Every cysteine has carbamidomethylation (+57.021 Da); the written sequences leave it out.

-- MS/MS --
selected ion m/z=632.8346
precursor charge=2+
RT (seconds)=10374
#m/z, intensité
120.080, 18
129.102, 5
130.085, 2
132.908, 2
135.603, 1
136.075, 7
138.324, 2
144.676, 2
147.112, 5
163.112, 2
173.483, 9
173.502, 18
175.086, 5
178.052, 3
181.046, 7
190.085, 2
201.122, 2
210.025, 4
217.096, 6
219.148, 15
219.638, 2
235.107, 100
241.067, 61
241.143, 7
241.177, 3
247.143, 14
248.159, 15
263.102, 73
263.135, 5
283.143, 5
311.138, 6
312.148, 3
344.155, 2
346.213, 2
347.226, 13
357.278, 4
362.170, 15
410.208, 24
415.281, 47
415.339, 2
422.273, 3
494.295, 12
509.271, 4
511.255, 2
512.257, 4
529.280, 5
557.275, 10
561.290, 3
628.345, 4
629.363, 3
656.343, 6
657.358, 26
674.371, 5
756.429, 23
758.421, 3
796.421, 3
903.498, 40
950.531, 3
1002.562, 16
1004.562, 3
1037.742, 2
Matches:
#1 DFVFVYFVTK - 99%
Modified residues: none; Precursor mass error: +0.5 ppm; Intensity explained: 66%; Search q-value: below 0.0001; Protein match: E3 ubiquitin-protein ligase RNF213 (Rnf213, E9Q555); Residues: 3369-3378
Annotation:
m/z 120.080: imm. F
m/z 129.102: y1-18
m/z 130.085: y1-17
m/z 136.075: imm. Y
m/z 147.112: y1
m/z 201.122: internal-VT
m/z 219.148: internal-FV-28
m/z 235.107: a2
m/z 247.143: internal-FV
m/z 248.159: y2
m/z 263.102: b2
m/z 283.143: internal-YF-28
m/z 311.138: internal-YF
m/z 344.155: b3-18
m/z 346.213: internal-VFV
m/z 347.226: y3
m/z 362.170: b3
m/z 410.208: internal-FVY
m/z 494.295: y4
m/z 509.271: internal-VFVY
m/z 511.255: internal-YFVT
m/z 557.275: internal-FVYF
m/z 657.358: y5
m/z 756.429: y6
m/z 903.498: y7
m/z 1002.562: y8

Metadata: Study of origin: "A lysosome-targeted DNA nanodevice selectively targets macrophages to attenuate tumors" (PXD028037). The sample derives from Mus musculus. Proteins were digested with trypsin. Spectra were recorded on Orbitrap Fusion Lumos using HCD fragmentation.